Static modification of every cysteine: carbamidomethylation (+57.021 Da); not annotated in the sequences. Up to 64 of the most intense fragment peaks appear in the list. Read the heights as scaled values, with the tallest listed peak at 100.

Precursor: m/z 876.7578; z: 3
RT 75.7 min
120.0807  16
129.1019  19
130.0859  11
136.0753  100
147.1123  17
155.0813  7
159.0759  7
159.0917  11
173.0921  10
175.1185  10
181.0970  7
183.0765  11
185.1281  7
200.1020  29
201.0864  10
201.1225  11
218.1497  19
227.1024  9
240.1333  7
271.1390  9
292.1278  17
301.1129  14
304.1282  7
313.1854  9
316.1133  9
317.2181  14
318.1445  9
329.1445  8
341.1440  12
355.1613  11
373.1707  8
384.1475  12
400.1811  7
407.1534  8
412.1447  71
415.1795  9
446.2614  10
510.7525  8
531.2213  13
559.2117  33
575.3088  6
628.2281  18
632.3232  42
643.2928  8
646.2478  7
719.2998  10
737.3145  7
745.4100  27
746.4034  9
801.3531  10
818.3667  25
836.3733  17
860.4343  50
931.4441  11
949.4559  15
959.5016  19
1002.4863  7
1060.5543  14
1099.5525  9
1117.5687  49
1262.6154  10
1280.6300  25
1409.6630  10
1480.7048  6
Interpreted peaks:
y1-H2O: 129.1019
y1-NH3: 130.0859
immonium Y: 136.0753
y1: 147.1123
b2-H2O: 155.0813
internal GT: 159.0759
b2: 173.0921
internal AE-H2O: 183.0765
internal IA: 185.1281
internal AQ: 200.1020
internal AE: 201.0864
y2-NH3: 201.1225
y2: 218.1497
internal AQA: 271.1390
internal YQ: 292.1278
internal QDG: 301.1129
internal IAQ: 313.1854
internal GEE: 316.1133
y3: 317.2181
b3-H2O: 318.1445
internal QAE: 329.1445
internal DGTV: 373.1707
internal AQAE: 400.1811
internal YQD: 407.1534
internal DIGE: 415.1795
y4: 446.2614
y5: 575.3088
y6: 632.3232
b7-H2O: 719.2998
b7: 737.3145
y7: 745.4100
b8-H2O: 818.3667
b8: 836.3733
y8: 860.4343
b9-H2O: 931.4441
b9: 949.4559
y9: 959.5016
b10-H2O: 1002.4863
y10: 1060.5543
y11-H2O: 1099.5525
y11: 1117.5687
y12-H2O: 1262.6154
y12: 1280.6300
y13: 1409.6630
y14: 1480.7048
Ranked matches: {"ATYQDGTVIAQAEYGTVDIGEEVAK": "99%"}
Formula: C114H178N28O43 | Calculated mass: 2627.2603 Da | Precursor mass error: -3.3 ppm | Intensity explained: 73% | Bonds covered: 18 of 24 | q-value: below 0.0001 | Organism: Mus musculus

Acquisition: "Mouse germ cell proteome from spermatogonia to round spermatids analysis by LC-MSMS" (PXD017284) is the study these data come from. The sample was obtained from Mus musculus. Sample details: material: male germ cells; fraction: fraction 1. Digestion protease: trypsin. Fragmentation: HCD; instrument: Q Exactive HF.